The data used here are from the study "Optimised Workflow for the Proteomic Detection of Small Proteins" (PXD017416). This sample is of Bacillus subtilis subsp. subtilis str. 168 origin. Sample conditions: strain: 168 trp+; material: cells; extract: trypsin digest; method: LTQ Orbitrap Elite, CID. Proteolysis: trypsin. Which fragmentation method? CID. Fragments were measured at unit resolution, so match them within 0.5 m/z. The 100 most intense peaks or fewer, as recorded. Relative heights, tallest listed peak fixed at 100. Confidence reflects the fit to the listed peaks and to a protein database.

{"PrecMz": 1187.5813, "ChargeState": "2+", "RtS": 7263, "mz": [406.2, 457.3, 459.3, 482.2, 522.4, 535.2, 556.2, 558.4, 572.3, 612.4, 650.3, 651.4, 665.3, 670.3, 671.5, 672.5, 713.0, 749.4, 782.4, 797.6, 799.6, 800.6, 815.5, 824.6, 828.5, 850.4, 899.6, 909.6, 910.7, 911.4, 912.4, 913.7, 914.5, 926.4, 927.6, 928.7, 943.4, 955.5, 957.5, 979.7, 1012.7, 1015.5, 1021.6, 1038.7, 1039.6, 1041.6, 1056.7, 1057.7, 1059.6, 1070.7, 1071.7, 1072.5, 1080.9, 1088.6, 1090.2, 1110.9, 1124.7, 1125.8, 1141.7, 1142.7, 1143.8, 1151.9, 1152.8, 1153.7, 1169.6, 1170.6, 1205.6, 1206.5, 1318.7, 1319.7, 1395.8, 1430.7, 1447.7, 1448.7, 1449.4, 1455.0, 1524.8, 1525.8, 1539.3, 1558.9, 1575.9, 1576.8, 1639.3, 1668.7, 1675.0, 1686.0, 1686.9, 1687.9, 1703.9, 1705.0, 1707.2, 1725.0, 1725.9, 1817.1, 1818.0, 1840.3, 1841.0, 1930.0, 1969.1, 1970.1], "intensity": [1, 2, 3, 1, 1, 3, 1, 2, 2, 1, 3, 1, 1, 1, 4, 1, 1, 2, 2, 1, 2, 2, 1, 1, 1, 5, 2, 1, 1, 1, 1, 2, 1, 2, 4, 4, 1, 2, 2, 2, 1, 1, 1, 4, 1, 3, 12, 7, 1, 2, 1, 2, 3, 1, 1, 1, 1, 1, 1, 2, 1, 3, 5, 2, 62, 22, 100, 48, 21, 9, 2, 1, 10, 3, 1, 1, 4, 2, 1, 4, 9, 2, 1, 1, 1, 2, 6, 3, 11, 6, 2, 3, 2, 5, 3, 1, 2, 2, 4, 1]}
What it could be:
* VDMVLIQQEIPEETVDEVC[+57.0215]K (0.99)
Error: +1.6 ppm
Explained intensity: 81%
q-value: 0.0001
Stretches of unproven order: V1-D2, M3-L5, P11-E13, T14-V15, V18-K20
Fragment ions: y4 = 535.2, y5 = 650.3, y7 = 850.4, y10 = 1205.6, y11 = 1318.7, y12 = 1447.7, y13 = 1575.9, y14 = 1703.9, y18²⁺ = 1080.9, b5 = 558.4, b6 = 671.5, b7 = 799.6, b8 = 927.6, b9 = 1056.7, b10 = 1169.6, b13 = 1524.8, b15 = 1725.0, b17 = 1969.1, y13-NH3 = 1558.9, y14-H2O = 1686.0, y14-NH3 = 1686.9, b7-NH3 = 782.4, b9-H2O = 1038.7, b10-NH3 = 1152.8, y5+i = 651.4, b6+i = 672.5, b9+i = 1057.7, b10-NH3+i = 1153.7, b10+i = 1170.6, y10+i = 1206.5, y11+i = 1319.7, y12+i = 1448.7, b13+i = 1525.8, y13+i = 1576.8, y14-NH3+i = 1687.9, y14+i = 1705.0, b15+i = 1725.9, b17+i = 1970.1